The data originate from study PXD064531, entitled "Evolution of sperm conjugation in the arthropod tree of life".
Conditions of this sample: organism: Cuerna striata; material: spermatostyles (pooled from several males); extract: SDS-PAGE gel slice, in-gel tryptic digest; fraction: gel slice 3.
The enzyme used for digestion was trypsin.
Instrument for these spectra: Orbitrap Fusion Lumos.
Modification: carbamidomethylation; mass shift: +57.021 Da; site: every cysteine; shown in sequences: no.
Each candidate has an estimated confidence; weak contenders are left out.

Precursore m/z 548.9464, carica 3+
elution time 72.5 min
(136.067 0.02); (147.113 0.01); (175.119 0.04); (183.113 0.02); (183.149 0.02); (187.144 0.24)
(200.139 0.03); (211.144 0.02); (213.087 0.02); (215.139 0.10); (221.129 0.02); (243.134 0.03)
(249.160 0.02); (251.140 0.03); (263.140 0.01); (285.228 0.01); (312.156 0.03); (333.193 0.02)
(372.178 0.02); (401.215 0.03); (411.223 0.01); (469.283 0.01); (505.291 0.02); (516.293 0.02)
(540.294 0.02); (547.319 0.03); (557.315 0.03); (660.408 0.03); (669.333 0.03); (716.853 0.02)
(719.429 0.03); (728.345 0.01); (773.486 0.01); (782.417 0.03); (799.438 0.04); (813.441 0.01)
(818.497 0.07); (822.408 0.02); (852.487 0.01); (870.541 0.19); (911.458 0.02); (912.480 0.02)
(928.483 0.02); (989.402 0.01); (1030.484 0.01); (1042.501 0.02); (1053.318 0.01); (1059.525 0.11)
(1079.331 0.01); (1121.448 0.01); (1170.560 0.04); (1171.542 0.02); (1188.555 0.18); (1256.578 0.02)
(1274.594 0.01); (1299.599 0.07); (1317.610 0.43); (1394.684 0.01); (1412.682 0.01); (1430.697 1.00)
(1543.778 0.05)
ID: TLLEEMEIERPER
Reliability: 99%
Modified residues: none; Error: -0.9 ppm; Bond coverage: 10 of 12; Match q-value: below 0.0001; Neutral mass: 1643.817 Da
Assigned peaks:
m/z 1430.697: y11
m/z 1317.610: y10
m/z 187.144: a2
m/z 1188.555: y9
m/z 1059.525: y8
m/z 215.139: b2
m/z 1299.599: y10-H2O
m/z 1543.778: y12
m/z 175.119: y1
m/z 1170.560: y9-H2O
m/z 799.438: y6
m/z 401.215: y3
m/z 557.315: y4
m/z 782.417: y6-NH3
m/z 243.134: LE internal
m/z 669.333: y5-NH3
m/z 1042.501: y8-NH3
m/z 911.458: y7-NH3
m/z 928.483: y7
m/z 1171.542: y9-NH3
m/z 540.294: y4-NH3
m/z 372.178: LEE internal
m/z 1412.682: y11-H2O